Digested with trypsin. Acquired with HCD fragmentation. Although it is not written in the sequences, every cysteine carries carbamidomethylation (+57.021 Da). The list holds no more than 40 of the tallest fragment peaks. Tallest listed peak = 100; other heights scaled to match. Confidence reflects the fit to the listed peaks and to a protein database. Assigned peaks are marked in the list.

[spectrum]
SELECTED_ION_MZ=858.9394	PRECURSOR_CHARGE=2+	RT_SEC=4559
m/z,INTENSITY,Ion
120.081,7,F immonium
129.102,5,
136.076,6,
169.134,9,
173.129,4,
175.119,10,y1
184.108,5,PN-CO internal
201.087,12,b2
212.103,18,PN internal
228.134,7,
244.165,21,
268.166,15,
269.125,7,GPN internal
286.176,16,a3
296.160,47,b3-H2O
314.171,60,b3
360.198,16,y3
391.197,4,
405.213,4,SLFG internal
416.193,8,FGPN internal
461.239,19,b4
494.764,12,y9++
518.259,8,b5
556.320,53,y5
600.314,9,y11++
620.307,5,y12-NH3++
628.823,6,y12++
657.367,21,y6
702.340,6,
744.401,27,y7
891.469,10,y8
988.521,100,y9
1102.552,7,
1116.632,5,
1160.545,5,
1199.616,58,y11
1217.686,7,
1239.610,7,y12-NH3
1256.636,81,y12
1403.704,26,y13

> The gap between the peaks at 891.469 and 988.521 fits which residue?
The residue mass of proline (P) is 97.053, which matches the gap of 97.052.

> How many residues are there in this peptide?
16 amino acid residues.

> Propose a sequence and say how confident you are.
[+42.0106]-ASLFGPNPFSTPVGQR (99%)

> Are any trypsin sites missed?
No missed cleavages.

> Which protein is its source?
TOM1-like protein 2 (Tom1l2, A0A2B4SKC6), residues 2 to 17.

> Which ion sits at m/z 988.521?
The annotation at m/z 988.521 is y9, which stands for the last 9 residues (PFSTPVGQR), charge 1+.